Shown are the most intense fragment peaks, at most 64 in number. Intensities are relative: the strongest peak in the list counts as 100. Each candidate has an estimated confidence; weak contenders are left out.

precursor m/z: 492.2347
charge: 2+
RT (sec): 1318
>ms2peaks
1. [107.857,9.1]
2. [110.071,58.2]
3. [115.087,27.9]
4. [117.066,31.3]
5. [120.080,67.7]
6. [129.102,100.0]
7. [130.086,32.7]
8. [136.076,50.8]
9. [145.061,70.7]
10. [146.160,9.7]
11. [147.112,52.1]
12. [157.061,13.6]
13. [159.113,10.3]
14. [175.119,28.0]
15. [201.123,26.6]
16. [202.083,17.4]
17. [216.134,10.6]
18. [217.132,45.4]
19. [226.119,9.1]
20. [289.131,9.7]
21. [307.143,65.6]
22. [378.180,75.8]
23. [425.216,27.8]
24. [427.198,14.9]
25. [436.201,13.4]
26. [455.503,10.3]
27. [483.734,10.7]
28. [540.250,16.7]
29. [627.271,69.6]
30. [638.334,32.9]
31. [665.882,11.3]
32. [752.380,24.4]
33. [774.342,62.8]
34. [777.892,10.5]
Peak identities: 147.112 = y1, 307.143 = y2, 378.180 = y3, 638.334 = y5, 752.380 = y6, 145.061 = b2, 129.102 = y1-H2O, 130.086 = y1-NH3, 289.131 = y2-H2O, 117.066 = a2, 202.083 = int(SN), 120.080 = imm(F)
Rank 1: SGSNFLAC[Carbamidomethyl]K (99%)
Formula: C41H66N12O14S
Calculated mass: 982.4542 Da
Matched intensity: 51%
Bonds covered: 6 of 8
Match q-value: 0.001
Neutral mass: 982.455 Da
Stretches of unproven order: S1-G2, F5-L6

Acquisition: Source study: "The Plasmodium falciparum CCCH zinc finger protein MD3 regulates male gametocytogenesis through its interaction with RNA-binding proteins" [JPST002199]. The sample: organism: Plasmodium falciparum. The digestion used trypsin. Tandem mass spectra were obtained by HCD.